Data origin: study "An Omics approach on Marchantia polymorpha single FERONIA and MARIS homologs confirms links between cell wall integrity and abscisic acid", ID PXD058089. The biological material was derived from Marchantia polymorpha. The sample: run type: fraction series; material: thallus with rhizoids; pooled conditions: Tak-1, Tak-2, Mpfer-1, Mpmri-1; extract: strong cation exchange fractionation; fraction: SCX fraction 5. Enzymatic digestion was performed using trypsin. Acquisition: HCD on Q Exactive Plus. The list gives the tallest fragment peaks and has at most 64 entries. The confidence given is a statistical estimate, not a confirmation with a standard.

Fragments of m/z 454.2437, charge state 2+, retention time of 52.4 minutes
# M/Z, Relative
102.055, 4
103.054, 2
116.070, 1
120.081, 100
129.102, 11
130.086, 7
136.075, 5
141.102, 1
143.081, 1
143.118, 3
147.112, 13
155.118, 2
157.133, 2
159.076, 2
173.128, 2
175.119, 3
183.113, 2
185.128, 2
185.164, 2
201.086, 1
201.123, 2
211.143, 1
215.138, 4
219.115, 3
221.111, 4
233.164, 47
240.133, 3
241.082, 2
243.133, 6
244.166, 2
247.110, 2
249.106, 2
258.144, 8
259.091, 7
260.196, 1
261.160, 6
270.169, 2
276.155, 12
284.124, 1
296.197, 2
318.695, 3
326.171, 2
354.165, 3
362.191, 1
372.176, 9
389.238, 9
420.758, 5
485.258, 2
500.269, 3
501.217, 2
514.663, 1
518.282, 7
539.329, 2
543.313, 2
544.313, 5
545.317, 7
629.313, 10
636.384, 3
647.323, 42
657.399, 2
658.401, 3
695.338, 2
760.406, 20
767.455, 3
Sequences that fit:
1) FLEEIEK (0.99)
Elemental formula: C42H66N8O14; Precursor error: +3.3 ppm; Bonds covered: 6 of 6; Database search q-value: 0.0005; Protein match: Ubiquinol oxidase (AXG93_2550s1220, A0A176VLI5); Residues: 290-296; Species: Marchantia polymorpha
Labelled peaks: 102.055: imm(E) | 120.081: imm(F) | 129.102: y1-H2O | 130.086: y1-NH3 | 147.112: y1 | 215.138: LE-CO internal | 233.164: a2 | 241.082: EE-H2O internal | 243.133: LE internal | 258.144: y2-H2O | 259.091: EE internal | 261.160: b2 | 276.155: y2 | 354.165: LEE-H2O internal | 372.176: LEE internal | 389.238: y3 | 485.258: LEEI internal | 500.269: y4-H2O | 501.217: EEIE internal | 518.282: y4 | 629.313: y5-H2O | 647.323: y5 | 760.406: y6